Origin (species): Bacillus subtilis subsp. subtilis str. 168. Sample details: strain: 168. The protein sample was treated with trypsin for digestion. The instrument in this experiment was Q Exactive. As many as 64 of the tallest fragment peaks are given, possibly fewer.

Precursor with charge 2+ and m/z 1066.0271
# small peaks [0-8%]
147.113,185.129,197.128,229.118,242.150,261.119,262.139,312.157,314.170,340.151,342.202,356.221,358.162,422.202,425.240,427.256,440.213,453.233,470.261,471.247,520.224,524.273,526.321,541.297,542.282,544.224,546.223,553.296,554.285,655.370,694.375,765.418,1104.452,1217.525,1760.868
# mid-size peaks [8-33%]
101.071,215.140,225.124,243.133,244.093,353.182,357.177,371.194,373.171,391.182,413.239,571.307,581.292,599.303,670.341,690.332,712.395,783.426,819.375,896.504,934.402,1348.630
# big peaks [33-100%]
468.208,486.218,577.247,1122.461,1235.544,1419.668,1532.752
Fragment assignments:
147.113,y1+
262.139,y2+
391.182,y3+
520.224,y4+
577.247,y5+
690.332,y6+
819.375,y7+
934.402,y8+
1122.461,y10+
1235.544,y11+
1348.630,y12+
1419.668,y13+
1532.752,y14+
1760.868,y16+
243.133,b2+
371.194,b3+
486.218,b4+
599.303,b5+
712.395,b6+
783.426,b7+
896.504,b8+
373.171,y3-H2O+
1104.452,y10-H2O+
1217.525,y11-H2O+
225.124,b2-H2O+
353.182,b3-H2O+
468.208,b4-H2O+
581.292,b5-H2O+
694.375,b6-H2O+
765.418,b7-H2O+
215.140,a2+
571.307,a5+
185.129,internal IA
229.118,internal DI
242.150,internal LQ
244.093,internal QD
340.151,internal DEL-H2O
342.202,internal DII
357.177,internal LQD
358.162,internal DEL
413.239,internal DIIA
470.261,internal LQDI
101.071,immonium Q
Top hit: ELQDIIAILGMDELGEEDK, 0.99
Formula: C91H151N21O35S
Matched intensity: 88%
Cleavages seen: 16 of 18
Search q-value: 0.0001
Source protein: ATP synthase subunit beta (atpD, P37809)
Residues: 379-397
Species: Bacillus subtilis